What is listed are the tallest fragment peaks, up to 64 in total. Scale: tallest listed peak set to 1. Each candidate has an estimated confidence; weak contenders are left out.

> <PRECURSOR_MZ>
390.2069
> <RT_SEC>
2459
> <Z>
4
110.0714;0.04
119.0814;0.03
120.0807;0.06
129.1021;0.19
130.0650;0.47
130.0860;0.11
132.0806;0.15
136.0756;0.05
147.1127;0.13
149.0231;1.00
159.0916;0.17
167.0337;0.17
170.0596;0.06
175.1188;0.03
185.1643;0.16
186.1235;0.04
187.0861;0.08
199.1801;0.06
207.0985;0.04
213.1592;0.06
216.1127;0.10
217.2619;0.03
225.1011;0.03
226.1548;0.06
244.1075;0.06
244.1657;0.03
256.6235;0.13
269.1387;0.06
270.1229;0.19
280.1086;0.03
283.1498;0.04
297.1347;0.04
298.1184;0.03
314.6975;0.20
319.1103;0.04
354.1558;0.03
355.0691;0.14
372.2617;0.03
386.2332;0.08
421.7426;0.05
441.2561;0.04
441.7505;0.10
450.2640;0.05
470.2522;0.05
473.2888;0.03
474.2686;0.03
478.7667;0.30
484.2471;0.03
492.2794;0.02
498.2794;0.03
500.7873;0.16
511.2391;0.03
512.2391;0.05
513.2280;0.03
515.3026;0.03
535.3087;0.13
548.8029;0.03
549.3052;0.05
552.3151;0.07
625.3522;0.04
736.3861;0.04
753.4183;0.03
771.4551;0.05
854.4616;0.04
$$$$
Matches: {"QWGWTQGRWPKK": "90%"}
Chemical formula: C74H104N22O16 | Bonds covered: 5 of 11 | Organism: Mus musculus | Measured neutral mass: 1556.798 Da | Residues whose order the peaks leave open: Q1-W4, G7-W9, P10-K11
Annotation: 129.1021 = y1-H2O, 159.0916 = imm. W, 500.7873 = y8^2, 147.1127 = y1, 130.0860 = y1-NH3, 441.7505 = y7-NH3^2, 386.2332 = y6^2, 771.4551 = y6, 450.2640 = y7^2, 297.1347 = b2-H2O, 354.1558 = b3-H2O, 298.1184 = b2-NH3, 372.2617 = y3, 492.2794 = y8-NH3^2

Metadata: Species sampled: Mus musculus. The study asks which proteins bind ARAF in NRAS-mutated mouse melanoma cells. Endogenous ARAF was immunoprecipitated from ARAF-only cells (BRAF and CRAF double knockout, 5 replicates) and from control cells with shRNA knockdown of ARAF (4 replicates). The immune complexes were compared by label-free quantitative LC-MS/MS. Recorded for this sample: strain: NRAS-mutated mouse melanoma cells; material: cultured melanoma cells; medium: HAM F-12 with 10% fetal bovine serum; extract: anti-ARAF immunoprecipitation, on-bead tryptic digest. Digestion of the proteins employed trypsin. Mass spectrometer Q Exactive HF-X, fragmentation HCD.